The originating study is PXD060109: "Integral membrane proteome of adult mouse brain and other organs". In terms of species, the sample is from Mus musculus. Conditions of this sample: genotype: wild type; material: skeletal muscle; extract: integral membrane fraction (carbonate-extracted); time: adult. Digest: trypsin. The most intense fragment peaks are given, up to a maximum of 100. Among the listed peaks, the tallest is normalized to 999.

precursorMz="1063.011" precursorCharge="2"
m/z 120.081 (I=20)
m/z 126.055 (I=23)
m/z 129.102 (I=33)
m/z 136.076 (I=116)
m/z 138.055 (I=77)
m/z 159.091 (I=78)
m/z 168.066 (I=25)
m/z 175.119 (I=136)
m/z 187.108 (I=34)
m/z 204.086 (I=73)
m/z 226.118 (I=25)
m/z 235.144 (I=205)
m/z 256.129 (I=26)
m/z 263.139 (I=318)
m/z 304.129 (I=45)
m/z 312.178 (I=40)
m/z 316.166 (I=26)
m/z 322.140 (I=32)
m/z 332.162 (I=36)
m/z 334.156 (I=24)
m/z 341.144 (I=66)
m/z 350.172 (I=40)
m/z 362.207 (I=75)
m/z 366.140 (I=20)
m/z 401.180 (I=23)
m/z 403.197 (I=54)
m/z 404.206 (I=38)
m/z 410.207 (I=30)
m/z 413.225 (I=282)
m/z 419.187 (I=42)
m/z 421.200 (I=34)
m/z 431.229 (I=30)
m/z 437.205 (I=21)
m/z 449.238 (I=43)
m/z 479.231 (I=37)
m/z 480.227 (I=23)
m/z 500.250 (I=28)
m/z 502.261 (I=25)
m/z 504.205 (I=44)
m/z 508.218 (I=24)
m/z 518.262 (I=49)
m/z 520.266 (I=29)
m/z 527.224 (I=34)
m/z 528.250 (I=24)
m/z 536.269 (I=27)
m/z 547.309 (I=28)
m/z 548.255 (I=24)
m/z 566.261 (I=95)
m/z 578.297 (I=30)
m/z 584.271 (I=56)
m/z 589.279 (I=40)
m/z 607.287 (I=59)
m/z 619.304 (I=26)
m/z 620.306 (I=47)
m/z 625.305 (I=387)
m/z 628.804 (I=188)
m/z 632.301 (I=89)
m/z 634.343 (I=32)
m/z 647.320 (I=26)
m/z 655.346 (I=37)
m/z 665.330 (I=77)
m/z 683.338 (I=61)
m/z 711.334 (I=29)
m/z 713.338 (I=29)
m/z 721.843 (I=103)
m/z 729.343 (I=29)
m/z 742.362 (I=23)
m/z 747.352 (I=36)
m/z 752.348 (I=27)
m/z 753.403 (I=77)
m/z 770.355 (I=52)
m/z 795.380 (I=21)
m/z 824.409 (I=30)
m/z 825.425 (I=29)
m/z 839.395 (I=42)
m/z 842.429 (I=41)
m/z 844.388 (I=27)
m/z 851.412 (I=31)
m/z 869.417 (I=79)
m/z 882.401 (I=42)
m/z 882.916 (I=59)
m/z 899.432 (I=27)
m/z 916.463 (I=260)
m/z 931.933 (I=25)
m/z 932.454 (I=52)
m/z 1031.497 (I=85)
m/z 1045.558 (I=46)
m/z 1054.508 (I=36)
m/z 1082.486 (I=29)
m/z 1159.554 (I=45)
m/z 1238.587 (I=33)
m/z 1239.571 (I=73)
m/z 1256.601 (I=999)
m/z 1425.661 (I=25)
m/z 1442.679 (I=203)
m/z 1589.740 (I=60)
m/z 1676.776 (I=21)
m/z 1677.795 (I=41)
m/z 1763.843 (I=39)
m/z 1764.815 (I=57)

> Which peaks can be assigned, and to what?
1256.601 → y10
625.305 → y5
263.139 → b2
413.225 → y3
916.463 → y7
235.144 → a2
1442.679 → y11
628.804 → y10^2+
175.119 → y1
136.076 → imm Y
721.843 → y11^2+
632.301 → int PQDYK
1031.497 → y8
869.417 → b7
159.091 → imm W
753.403 → y6
665.330 → b6-18
362.207 → b3
1239.571 → y10-17
341.144 → int PQD
683.338 → b6
1589.740 → y12
607.287 → y5-18
518.262 → b5-18
304.129 → int SSF-18
1159.554 → y9
504.205 → int PQDY
449.238 → b4
882.401 → y14^2+
350.172 → int YVS
312.178 → y2
655.346 → a6
1054.508 → parent-17^2+
332.162 → int YVS-18
187.108 → int VS
527.224 → int WPQD
1238.587 → y10-18
322.140 → int SSF
851.412 → b7-18
431.229 → b4-18
713.338 → y11-17^2+
899.432 → y7-17
536.269 → b5
226.118 → int PQ
1425.661 → y11-17
931.933 → y15^2+
334.156 → int FW
528.250 → y4
508.218 → int SSFW
795.380 → y12^2+
437.205 → int YVSS
1676.776 → y13
120.081 → imm F

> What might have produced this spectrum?
* VYVSSFWPQDYKPDTHR (confidence 99%)

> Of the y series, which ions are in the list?
y1, y2, y3, y4, y5, y6, y7, y8, y9, y10, y11, y12, y13, y14 and y15.

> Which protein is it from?
Sarcalumenin (Srl, Q7TQ48), residues 287 to 303.

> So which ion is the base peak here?
The peak at m/z 1256.601 belongs to y10, i.e. the last 10 residues (PQDYKPDTHR), charge 1+.